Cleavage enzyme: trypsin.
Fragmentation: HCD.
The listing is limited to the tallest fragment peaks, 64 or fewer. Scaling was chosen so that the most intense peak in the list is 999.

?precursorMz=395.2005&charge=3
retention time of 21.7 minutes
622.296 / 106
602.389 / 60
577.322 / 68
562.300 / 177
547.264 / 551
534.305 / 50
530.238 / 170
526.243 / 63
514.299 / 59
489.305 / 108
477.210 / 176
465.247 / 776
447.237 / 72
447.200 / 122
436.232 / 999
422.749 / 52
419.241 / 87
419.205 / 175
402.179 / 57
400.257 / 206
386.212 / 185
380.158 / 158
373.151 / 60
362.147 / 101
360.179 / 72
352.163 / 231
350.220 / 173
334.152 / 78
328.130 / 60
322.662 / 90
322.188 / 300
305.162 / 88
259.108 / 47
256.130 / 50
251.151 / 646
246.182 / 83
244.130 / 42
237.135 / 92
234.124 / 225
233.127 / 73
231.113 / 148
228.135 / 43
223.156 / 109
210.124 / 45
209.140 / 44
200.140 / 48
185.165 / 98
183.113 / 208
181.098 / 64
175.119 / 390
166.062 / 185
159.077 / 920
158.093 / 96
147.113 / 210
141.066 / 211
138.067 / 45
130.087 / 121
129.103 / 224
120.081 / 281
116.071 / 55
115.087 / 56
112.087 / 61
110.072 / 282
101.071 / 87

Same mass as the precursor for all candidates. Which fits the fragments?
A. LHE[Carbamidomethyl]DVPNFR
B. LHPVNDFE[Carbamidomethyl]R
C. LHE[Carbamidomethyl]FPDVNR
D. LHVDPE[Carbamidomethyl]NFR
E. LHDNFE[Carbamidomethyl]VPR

D, i.e. LHVDPE[Carbamidomethyl]NFR. Series b and y, matched ions: 4 for A, 3 for B, 2 for C, 10 for D and 2 for E.

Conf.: 0.90
Assigned peaks: 175.119: y1 | 322.188: y2 | 436.232: y3 | 622.296: y4 | 360.179: y5^2 | 251.151: b2 | 350.220: b3 | 465.247: b4 | 233.127: b4^2 | 562.300: b5 | 158.093: y1-NH3 | 305.162: y2-NH3 | 419.205: y3-NH3 | 447.237: b4-H2O | 223.156: a2 | 534.305: a5 | 209.140: int(HV-CO) | 237.135: int(HV) | 352.163: int(HVD) | 110.072: Imm-H | 112.087: Imm-R-NH3 | 120.081: Imm-F